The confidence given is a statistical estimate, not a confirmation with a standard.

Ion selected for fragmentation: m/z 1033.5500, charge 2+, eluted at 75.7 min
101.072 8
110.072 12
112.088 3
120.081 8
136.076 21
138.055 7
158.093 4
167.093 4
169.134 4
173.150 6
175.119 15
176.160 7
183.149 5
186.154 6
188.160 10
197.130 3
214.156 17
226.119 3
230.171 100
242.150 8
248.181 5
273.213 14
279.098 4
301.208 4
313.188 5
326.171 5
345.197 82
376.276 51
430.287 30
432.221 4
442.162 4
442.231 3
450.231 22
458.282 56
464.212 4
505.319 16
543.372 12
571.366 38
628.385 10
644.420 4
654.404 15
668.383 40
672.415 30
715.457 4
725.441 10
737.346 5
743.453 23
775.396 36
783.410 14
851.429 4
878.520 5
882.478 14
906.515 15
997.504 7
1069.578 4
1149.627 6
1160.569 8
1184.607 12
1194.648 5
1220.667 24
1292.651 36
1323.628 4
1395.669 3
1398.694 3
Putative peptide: [+229.1629]-DLLTAYYDVDYEK[+229.1629] - 0.99
Calculated mass: 2065.0661 Da
Precursor error: +9.3 ppm
Explained intensity: 66%
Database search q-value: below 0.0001
Protein: Protein disulfide-isomerase A3 (Pdia3, P27773)
Protein's organism: Mus musculus
Measured neutral mass: 2065.085 Da
Order taken from the database: none
Ion assignments: 136.076 is imm. Y | 230.171 is intact tag | 279.098 is YD internal | 345.197 is b1 | 376.276 is y1 | 430.287 is a2 | 442.162 is YYD internal | 458.282 is b2 | 505.319 is y2 | 543.372 is a3 | 571.366 is b3 | 644.420 is a4 | 654.404 is b4-H2O | 668.383 is y3 | 672.415 is b4 | 715.457 is a5 | 725.441 is b5-H2O | 743.453 is b5 | 783.410 is y4 | 878.520 is a6 | 882.478 is y5 | 906.515 is b6 | 997.504 is y6 | 1069.578 is b7 | 1160.569 is y7 | 1184.607 is b8 | 1323.628 is y8 | 1398.694 is b10

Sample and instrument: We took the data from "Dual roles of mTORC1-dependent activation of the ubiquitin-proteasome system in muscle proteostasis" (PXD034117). Sample organism: Mus musculus. Conditions of this sample: material: skeletal muscle. The proteins underwent trypsin digestion. Note that the instrument was Q Exactive HF.